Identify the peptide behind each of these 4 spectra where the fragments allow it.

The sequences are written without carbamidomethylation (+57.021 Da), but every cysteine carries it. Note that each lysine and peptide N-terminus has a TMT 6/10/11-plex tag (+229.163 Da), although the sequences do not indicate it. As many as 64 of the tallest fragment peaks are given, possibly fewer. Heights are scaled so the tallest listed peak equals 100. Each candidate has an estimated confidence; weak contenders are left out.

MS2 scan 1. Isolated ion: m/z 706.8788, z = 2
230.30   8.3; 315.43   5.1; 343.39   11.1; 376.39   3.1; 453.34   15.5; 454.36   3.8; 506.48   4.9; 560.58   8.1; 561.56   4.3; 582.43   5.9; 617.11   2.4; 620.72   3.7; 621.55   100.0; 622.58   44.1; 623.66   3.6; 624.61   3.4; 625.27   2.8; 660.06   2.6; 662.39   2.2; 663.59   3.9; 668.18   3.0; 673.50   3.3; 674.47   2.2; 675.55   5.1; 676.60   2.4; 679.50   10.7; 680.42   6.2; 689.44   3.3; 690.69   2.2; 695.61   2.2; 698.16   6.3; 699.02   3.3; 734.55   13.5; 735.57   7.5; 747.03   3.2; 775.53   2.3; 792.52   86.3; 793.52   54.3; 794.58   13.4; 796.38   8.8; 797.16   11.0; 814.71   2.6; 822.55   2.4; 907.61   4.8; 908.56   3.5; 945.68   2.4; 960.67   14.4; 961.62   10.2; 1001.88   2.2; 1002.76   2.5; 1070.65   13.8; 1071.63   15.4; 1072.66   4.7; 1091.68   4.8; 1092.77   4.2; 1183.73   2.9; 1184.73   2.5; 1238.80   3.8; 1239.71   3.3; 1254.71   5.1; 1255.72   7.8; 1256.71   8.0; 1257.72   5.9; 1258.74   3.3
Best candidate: IYDIPEMFR, probability 0.99
Monoisotopic mass: 1411.7373 Da; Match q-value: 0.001; Precursor neutral mass: 1411.743 Da; Specificity: one end was not made by the enzyme
Interpreted peaks: 315.43: a1+, 343.39: b1+, 453.34: y3+, 506.48: b2+, 582.43: y4+, 621.55: b3+, 622.58: b3+ isotope, 662.39: y5-NH3+, 679.50: y5+, 680.42: y5+ isotope, 698.16: prec-H2O++, 734.55: b4+, 735.57: b4+ isotope, 775.53: y6-NH3+, 792.52: y6+, 793.52: y6+ isotope, 907.61: y7+, 908.56: y7+ isotope, 960.67: b6+, 961.62: b6+ isotope, 1070.65: y8+, 1091.68: b7+, 1092.77: b7+ isotope, 1238.80: b8+, 1239.71: b8+ isotope

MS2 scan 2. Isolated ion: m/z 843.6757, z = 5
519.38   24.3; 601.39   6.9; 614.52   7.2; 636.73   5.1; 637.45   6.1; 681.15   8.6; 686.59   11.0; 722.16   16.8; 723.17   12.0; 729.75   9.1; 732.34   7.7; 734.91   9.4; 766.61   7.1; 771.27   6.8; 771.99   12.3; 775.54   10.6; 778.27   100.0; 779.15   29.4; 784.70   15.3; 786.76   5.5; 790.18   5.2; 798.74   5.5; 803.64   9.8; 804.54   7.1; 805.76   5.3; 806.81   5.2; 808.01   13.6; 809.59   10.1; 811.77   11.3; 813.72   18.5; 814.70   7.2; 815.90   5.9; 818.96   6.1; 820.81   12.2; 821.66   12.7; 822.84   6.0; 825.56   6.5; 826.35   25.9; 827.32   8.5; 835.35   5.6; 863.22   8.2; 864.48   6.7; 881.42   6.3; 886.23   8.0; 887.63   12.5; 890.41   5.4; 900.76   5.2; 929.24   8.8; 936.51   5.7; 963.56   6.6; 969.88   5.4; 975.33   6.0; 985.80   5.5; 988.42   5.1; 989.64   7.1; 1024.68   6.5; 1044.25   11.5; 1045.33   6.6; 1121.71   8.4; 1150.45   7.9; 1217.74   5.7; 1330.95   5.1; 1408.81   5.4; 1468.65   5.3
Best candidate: GSSGASVAAAAAAAVAVVESMVTATEVAPPPPPVEVPIRK selected as M+1, probability 0.60
Precursor neutral mass: 4213.342 Da (M+1 peak)
Interpreted peaks: 681.15: y10++, 686.59: b15++, 722.16: b16++, 729.75: y11++, 775.54: b7+, 778.27: y12++, 813.72: y13++, 863.22: y14++, 929.24: b20++, 988.42: b10+, 1044.25: b22++

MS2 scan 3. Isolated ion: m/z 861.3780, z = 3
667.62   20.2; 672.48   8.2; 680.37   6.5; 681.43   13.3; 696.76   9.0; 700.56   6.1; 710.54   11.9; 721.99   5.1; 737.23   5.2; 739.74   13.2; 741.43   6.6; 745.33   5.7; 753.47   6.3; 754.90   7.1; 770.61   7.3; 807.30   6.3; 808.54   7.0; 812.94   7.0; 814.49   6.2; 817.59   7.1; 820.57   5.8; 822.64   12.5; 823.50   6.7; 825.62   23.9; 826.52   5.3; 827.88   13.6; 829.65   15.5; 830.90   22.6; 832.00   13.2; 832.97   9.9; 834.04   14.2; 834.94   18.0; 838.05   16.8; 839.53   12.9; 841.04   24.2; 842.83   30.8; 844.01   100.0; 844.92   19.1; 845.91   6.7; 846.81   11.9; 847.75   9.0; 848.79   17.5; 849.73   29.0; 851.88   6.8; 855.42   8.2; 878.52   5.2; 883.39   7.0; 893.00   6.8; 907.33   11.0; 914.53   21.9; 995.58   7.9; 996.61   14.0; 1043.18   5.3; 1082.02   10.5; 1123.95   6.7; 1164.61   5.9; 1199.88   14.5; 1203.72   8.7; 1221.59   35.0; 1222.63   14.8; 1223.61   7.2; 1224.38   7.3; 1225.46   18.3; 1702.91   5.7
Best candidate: SGGGSYGSGGGGGGHGSYGSGSSSGGYR, probability 0.80
Precursor neutral mass: 2581.112 Da
Interpreted peaks: 672.48: b15-H2O++, 681.43: b15++, 770.61: y8+, 822.64: y19++, 834.94: b18++, 839.53: y9-H2O+, 907.33: b20++, 914.53: y10+, 995.58: y23-H2O++, 996.61: b10+, 1164.61: y12+, 1203.72: y13-H2O+, 1221.59: y13+, 1222.63: y13+ isotope

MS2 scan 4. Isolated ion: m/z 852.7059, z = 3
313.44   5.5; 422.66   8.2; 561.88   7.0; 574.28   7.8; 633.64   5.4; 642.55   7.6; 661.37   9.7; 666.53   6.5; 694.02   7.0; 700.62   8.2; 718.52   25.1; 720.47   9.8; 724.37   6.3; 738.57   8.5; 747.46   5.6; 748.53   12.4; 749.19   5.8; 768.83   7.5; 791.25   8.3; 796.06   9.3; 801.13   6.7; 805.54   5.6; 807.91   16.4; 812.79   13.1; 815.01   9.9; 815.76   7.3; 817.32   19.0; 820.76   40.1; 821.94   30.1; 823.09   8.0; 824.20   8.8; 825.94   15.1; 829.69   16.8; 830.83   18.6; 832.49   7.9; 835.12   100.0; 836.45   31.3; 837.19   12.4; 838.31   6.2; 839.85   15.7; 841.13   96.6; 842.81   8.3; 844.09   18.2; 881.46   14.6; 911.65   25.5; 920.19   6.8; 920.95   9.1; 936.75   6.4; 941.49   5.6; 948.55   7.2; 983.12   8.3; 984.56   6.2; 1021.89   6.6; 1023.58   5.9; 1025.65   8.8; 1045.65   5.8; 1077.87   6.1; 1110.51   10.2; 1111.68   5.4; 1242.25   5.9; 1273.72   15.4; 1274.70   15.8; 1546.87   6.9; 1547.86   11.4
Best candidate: GGGGGYGSGGSSYGSGGGSYGSGGGGGGGR, probability 0.90
Monoisotopic mass: 2555.0860 Da; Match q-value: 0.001; Precursor neutral mass: 2555.096 Da; Specificity: one end was not made by the enzyme
Interpreted peaks: 574.28: y8+, 642.55: y17++, 661.37: y9+, 700.62: b15-H2O++, 718.52: y10+, 829.69: b19-H2O++, 881.46: y11+, 911.65: y23++, 920.19: b20++, 948.55: b21++, 983.12: b22-H2O++, 1023.58: b11+, 1025.65: y13+, 1110.51: b12+, 1111.68: b12+ isotope, 1273.72: b13+

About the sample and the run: Taxonomy: Mus musculus. The study asks whether T cell inhibitory receptors (CTLA-4, LAG3, TIM3) reside in distinct intracellular vesicle populations. APEX2 proximity labelling of the vesicular lumen was performed in primary mouse CD8+ cytotoxic T cells expressing APEX2/GFP-tagged receptors, with biotinylated proteins enriched and quantified by TMT 6-plex against negative controls. enzyme=trypsin. Run on Orbitrap Fusion, fragmented with CID. MS2 resolution: low (0.5 m/z tolerance).